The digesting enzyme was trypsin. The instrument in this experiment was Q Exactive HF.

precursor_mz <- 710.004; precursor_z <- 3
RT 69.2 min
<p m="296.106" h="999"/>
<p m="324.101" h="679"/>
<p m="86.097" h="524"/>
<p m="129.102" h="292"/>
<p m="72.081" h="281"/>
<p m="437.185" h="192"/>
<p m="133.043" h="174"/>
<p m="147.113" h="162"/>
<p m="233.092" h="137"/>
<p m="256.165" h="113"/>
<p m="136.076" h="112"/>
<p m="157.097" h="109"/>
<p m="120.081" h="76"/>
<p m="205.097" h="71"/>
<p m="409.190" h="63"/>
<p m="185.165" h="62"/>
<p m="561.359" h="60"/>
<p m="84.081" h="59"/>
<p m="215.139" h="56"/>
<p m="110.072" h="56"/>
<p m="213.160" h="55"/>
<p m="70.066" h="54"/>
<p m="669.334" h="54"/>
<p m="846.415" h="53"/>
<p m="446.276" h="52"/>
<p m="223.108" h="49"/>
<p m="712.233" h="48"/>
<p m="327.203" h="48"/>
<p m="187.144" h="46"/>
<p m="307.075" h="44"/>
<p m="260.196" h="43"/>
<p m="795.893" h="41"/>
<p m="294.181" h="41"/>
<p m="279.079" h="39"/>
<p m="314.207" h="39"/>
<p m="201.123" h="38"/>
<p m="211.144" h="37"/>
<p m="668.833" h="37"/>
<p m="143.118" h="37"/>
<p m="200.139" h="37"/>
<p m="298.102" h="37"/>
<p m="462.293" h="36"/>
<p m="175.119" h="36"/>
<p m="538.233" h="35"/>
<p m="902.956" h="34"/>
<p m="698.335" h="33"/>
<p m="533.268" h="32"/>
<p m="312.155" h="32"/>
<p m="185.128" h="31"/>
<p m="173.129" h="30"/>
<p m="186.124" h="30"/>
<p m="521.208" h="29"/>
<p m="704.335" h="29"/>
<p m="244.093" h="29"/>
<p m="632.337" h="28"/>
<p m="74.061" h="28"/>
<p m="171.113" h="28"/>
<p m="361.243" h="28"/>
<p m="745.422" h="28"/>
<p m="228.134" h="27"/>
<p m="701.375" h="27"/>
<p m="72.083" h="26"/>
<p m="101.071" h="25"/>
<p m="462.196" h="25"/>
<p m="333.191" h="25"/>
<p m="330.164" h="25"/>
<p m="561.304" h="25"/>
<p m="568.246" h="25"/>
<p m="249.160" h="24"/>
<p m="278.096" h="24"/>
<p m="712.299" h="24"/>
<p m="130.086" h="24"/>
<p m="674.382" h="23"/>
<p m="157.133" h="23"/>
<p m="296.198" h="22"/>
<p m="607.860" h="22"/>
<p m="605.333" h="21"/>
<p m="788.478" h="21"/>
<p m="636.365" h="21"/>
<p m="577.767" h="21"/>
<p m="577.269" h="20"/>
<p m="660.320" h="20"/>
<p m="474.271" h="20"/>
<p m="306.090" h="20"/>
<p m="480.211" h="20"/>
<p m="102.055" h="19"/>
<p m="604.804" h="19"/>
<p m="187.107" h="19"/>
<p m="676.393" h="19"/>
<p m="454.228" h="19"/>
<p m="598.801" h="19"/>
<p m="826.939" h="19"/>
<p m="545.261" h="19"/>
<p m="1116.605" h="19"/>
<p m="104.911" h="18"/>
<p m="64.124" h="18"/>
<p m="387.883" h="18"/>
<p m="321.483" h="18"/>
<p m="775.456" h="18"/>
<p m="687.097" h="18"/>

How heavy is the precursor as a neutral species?
Evaluating 3 × (m/z − 1.00728) gives 2126.990 Da.

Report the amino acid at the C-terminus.
Lysine, i.e. K.

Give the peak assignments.
y1 +K	147.113
y1(2+)	74.061
y2 +L	260.196
y3 +T	361.243
y4 +T	462.293
y5 +V	561.359
y6 +D	676.393
y7 +V	775.456
y14(2+)	795.893
y15(2+) +T	846.415
y16(2+) +I	902.956
b2 +C(cam)Y	324.101
b3 +I	437.185
b4 +T	538.233
y1-H2O	129.102
y1-NH3	130.086
b2-H2O	306.090
a1	133.043
a2	296.106
a3	409.190
p-NH3(3+)	704.335
int VT-CO	173.129
int IT-CO	187.144
int VT	201.123
int IT	215.139
imm V	72.081
imm K-NH3	84.081
imm L/I	86.097
imm Q	101.071
imm E	102.055
imm H	110.072
imm Y	136.076

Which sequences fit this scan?
C(cam)YITSQNHGYEVDVTTLK
Conf.: confident, 99%